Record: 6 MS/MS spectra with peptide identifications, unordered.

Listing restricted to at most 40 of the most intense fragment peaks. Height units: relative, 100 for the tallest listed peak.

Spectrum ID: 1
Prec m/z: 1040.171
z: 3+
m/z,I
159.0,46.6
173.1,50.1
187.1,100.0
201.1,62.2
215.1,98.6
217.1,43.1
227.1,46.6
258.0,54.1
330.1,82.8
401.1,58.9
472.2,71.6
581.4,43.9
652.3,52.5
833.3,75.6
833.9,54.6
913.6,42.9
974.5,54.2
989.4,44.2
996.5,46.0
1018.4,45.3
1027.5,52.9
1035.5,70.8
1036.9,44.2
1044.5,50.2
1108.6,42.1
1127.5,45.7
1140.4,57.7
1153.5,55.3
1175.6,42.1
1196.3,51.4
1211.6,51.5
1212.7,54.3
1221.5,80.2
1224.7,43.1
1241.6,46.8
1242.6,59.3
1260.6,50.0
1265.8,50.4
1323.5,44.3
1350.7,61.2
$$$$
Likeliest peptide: DVDAAYM(ox)NKVELEAKVDALMDEINFMK - 90%
Modified residues: oxidation on M7
Molecular formula: C135H216N32O46S3
Calculated monoisotopic mass: 3117.4709 Da
Bond coverage: 9 of 26
Organism: Homo sapiens
Residues whose order the peaks leave open: D1-V2, M7-D17, M20-E22, I23-K27
Labelled peaks: 652.3 y5, 1027.5 y8, 1140.4 y9, 1211.6 y10, 1242.6 y21(2+), 215.1 b2, 330.1 b3, 401.1 b4, 472.2 b5, 187.1 a2

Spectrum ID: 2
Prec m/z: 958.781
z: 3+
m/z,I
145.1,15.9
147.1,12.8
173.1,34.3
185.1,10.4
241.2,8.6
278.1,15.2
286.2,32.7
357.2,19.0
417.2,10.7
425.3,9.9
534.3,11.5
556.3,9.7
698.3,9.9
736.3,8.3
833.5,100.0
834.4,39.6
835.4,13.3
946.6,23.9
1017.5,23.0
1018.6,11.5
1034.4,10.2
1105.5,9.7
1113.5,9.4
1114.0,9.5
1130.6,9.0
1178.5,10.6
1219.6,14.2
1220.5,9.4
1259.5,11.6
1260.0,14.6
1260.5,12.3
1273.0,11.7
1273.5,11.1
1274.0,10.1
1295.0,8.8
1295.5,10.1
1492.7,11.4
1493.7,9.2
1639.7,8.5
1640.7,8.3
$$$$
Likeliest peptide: TALAYEC(cam)FQDQDNSTLALPSDQKMK - 99%
Modified residues: carbamidomethylation on C7
Molecular formula: C122H192N32O44S2
Calculated monoisotopic mass: 2873.3212 Da
Bond coverage: 12 of 24
Organism: Homo sapiens
Residues whose order the peaks leave open: T1-A2, E6-T15, S20-D21, Q22-K23
Labelled peaks: 147.1 y1, 278.1 y2, 534.3 y4, 736.3 y6, 833.5 y7, 417.2 y7(2+), 946.6 y8, 1017.5 y9, 1130.6 y10, 1178.5 y20(2+), 1260.0 y21(2+), 1295.5 y22(2+), 173.1 b2, 286.2 b3, 357.2 b4, 145.1 a2, 1113.5 y19(2+) or b20(2+), 834.4 y7+i, 1018.6 y9+i

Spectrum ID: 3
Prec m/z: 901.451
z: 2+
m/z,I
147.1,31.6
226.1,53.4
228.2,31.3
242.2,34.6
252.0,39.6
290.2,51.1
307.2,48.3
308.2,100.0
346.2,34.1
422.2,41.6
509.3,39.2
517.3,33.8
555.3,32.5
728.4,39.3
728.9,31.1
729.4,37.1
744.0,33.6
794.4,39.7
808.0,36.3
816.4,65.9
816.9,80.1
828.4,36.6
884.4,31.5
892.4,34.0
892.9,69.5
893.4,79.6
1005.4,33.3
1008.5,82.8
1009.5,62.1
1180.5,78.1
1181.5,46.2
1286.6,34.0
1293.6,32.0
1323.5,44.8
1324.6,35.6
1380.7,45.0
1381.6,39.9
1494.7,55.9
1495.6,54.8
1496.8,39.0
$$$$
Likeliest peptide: GIHNSIGDYRWQLDK - 99%
Modified residues: none
Molecular formula: C80H120N24O24
Calculated monoisotopic mass: 1800.8907 Da
Bond coverage: 7 of 14
Organism: Homo sapiens
Residues whose order the peaks leave open: G1-I2, G7-D8, Y9-D14
Labelled peaks: 147.1 y1, 1008.5 y7, 1180.5 y9, 1293.6 y10, 1380.7 y11, 1494.7 y12, 816.9 y13(2+), 308.2 b3, 422.2 b4, 509.3 b5, 794.4 b8, 290.2 b3-H2O, 892.4 precursor-H2O(2+), 1009.5 y7+i, 1181.5 y9+i, 1381.6 y11+i, 1495.6 y12+i

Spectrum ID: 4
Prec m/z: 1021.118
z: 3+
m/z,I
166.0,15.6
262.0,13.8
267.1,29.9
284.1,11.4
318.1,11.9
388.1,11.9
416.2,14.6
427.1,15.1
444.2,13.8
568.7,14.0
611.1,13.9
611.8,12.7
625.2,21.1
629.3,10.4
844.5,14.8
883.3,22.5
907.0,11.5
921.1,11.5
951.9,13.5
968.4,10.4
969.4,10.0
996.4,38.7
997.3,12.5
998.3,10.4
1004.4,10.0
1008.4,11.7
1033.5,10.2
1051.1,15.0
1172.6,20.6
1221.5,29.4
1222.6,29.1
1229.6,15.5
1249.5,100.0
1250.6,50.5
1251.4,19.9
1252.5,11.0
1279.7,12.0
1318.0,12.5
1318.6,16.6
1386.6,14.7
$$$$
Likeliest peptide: GC(cam)C(cam)FDSRIPGVPWC(cam)FKPLQEAEC(cam)TF - 90%
Modified residues: carbamidomethylation on C2, carbamidomethylation on C3, carbamidomethylation on C14 and carbamidomethylation on C23
Molecular formula: C135H197N35O39S4
Calculated monoisotopic mass: 3060.3391 Da
Bond coverage: 8 of 24
Organism: Homo sapiens
Residues whose order the peaks leave open: G1-R7, P9-V11, P12-F15, K16-P17, L18-E22
Labelled peaks: 166.0 y1, 267.1 y2, 427.1 y3, 997.3 y8, 611.8 y10(2+), 907.0 y14(2+), 883.3 b7, 996.4 b8, 1249.5 b11, 625.2 b11(2+), 1318.0 b22(2+), 1221.5 a11, 1033.5 y17(2+) or b17(2+), 1250.6 b11+i

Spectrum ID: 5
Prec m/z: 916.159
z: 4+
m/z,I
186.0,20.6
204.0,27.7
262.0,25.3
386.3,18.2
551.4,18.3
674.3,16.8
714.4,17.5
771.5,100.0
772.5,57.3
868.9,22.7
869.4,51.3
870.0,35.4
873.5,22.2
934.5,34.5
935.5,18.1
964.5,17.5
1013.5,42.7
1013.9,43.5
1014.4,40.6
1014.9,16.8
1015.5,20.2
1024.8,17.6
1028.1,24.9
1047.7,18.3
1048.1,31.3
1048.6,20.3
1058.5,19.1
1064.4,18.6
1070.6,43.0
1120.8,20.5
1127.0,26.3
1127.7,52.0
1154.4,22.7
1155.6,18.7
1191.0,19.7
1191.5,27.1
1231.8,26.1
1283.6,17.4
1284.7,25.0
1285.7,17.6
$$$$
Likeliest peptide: DSSLC(cam)KLC(cam)MGSGLNLC(cam)EPNNKEGYYGYTGAFR - 90%
Modified residues: carbamidomethylation on C5, carbamidomethylation on C8 and carbamidomethylation on C16
Molecular formula: C155H237N43O52S4
Calculated monoisotopic mass: 3660.6106 Da
Bond coverage: 10 of 31
Organism: Homo sapiens
Residues whose order the peaks leave open: D1-C8, M9-L13, N14-L15, C16-E17, P18-K21, G23-Y24, T28-R32
Labelled peaks: 551.4 y5, 714.4 y6, 771.5 y7, 386.3 y7(2+), 934.5 y8, 1154.4 y10, 1283.6 y11, 869.4 y15(2+), 1013.5 y17(2+), 1127.0 y19(2+), 964.5 b8, 674.3 b6-NH3, 262.0 a3, 772.5 y7+i, 935.5 y8+i, 1155.6 y10+i

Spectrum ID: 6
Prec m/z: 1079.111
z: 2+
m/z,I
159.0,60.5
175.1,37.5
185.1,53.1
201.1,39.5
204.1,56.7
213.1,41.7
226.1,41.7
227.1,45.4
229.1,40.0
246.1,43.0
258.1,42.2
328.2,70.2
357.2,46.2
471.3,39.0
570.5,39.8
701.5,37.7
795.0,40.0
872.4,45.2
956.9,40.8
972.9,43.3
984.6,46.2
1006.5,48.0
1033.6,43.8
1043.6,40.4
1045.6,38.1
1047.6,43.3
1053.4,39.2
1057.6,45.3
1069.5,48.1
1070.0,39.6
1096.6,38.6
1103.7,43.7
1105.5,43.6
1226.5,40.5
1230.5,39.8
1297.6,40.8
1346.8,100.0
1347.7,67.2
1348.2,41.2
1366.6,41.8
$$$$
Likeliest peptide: VLDLELKGDIEKC(cam)LTAIVK - 90%
Modified residues: carbamidomethylation on C13
Molecular formula: C96H169N23O30S
Calculated monoisotopic mass: 2156.2126 Da
Bond coverage: 6 of 18
Organism: Homo sapiens
Residues whose order the peaks leave open: V1-L2, L4-E5, L6-K7, G8-I10, E11-I17, V18-K19
Labelled peaks: 246.1 y2, 1346.8 y12, 972.9 y17(2+), 213.1 b2, 328.2 b3, 570.5 b5, 1096.6 b10, 185.1 a2, 1070.0 precursor-H2O(2+), 1347.7 y12+i

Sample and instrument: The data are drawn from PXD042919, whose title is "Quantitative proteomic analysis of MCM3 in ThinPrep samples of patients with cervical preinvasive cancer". The sample comes from Homo sapiens. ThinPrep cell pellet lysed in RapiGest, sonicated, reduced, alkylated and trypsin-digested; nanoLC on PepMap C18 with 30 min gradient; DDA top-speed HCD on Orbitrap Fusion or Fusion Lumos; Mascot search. The enzyme used for digestion was trypsin. Fragments were measured at unit resolution, so match them within 0.5 m/z.